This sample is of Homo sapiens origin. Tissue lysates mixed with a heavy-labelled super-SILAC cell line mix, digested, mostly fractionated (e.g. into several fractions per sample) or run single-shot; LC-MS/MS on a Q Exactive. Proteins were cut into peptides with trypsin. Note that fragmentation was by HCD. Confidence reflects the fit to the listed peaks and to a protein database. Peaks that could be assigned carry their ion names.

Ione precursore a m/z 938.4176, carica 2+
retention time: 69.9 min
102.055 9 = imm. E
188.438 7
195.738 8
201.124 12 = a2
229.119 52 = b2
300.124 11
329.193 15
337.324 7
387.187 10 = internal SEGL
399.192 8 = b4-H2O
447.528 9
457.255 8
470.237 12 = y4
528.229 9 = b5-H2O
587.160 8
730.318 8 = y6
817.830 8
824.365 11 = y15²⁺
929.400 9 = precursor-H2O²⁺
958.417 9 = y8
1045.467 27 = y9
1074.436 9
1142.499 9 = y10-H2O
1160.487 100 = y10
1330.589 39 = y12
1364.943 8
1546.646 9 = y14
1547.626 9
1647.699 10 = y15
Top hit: VETSEGLN(+0.98)SDLEMHADK
Assignment confidence: high
Molecular formula: C76H122N20O33S
Calculated mass: 1874.8204 Da
Mass error: +0.1 ppm
Intensity explained: 76%
Cleavages seen: 8 of 16
Source protein: Centromere protein F (CENPF, P49454)
Species: Homo sapiens
Residues the ladder does not order: V1-E2, S4-E5, G6-L7, D10-L11, E12-M13, H14-K17